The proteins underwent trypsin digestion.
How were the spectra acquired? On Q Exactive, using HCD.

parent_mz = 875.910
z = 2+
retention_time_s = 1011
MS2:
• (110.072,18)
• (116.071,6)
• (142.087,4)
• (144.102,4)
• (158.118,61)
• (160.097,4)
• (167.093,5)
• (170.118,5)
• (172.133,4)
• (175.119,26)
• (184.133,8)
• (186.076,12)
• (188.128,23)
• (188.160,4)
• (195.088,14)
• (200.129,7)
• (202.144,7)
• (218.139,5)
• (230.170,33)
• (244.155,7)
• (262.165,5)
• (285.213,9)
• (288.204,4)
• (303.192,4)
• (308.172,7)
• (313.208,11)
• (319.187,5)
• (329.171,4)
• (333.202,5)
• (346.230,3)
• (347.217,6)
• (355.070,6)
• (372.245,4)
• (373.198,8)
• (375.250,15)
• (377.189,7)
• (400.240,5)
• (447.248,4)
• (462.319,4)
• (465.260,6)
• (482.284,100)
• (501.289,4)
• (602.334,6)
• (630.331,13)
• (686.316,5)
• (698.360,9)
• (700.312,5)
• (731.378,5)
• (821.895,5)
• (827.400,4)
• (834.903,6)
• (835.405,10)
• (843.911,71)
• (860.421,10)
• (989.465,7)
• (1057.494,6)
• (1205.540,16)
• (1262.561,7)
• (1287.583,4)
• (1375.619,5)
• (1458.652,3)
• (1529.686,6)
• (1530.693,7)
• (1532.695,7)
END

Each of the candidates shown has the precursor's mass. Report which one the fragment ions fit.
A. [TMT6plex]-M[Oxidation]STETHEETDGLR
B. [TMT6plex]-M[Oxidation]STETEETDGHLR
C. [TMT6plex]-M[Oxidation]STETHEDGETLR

Final answer: B, [TMT6plex]-M[Oxidation]STETEETDGHLR. Matched b and y fragment ions: 4 for A, 7 for B and 4 for C.

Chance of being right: 99%
Peak assignments:
mz,ion
175.119,y1
288.204,y2
482.284,y4
698.360,y6
827.400,y7
1057.494,y9
1287.583,y11
465.260,y4-NH3
400.240,b2-CH4SO
501.289,b3-CH4SO
630.331,b4-CH4SO
731.378,b5-CH4SO
860.421,b6-CH4SO
989.465,b7-CH4SO
1205.540,b9-CH4SO
1262.561,b10-CH4SO
843.911,parent-CH4SO^2
308.172,int GHL
110.072,H immonium
230.170,cleaved tag